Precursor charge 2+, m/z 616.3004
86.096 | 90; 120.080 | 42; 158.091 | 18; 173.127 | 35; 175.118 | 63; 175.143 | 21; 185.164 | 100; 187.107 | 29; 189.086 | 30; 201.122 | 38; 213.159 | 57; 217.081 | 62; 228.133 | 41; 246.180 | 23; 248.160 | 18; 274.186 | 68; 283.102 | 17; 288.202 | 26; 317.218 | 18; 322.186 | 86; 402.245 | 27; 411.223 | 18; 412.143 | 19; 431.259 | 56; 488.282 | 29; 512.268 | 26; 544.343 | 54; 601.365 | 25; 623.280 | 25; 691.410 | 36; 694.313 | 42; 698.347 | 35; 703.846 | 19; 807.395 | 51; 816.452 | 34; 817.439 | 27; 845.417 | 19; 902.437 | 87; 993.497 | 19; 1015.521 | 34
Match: TDIGFWTYTK
How sure: 99%
Chemical formula: C59H82N12O17; Monoisotopic mass: 1230.5921 Da; Error: -4.7 ppm; Intensity explained: 29%; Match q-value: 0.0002; Stretches of unproven order: T1-D2, T9-K10
Assigned peaks:
86.096 | 90 = imm. L/I; 120.080 | 42 = imm. F; 158.091 | 18 = none; 173.127 | 35 = none; 175.118 | 63 = none; 175.143 | 21 = none; 185.164 | 100 = none; 187.107 | 29 = none; 189.086 | 30 = a2; 201.122 | 38 = none; 213.159 | 57 = none; 217.081 | 62 = b2; 228.133 | 41 = none; 246.180 | 23 = none; 248.160 | 18 = y2; 274.186 | 68 = none; 283.102 | 17 = none; 288.202 | 26 = none; 317.218 | 18 = none; 322.186 | 86 = none; 402.245 | 27 = none; 411.223 | 18 = y3; 412.143 | 19 = none; 431.259 | 56 = none; 488.282 | 29 = none; 512.268 | 26 = y4; 544.343 | 54 = none; 601.365 | 25 = none; 623.280 | 25 = none; 691.410 | 36 = none; 694.313 | 42 = none; 698.347 | 35 = y5; 703.846 | 19 = none; 807.395 | 51 = none; 816.452 | 34 = none; 817.439 | 27 = none; 845.417 | 19 = y6; 902.437 | 87 = y7; 993.497 | 19 = none; 1015.521 | 34 = y8

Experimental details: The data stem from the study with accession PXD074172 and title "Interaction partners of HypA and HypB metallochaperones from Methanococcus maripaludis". The specimen is from Methanococcus maripaludis. Digestion protease: trypsin. These spectra were measured on Orbitrap Fusion Lumos.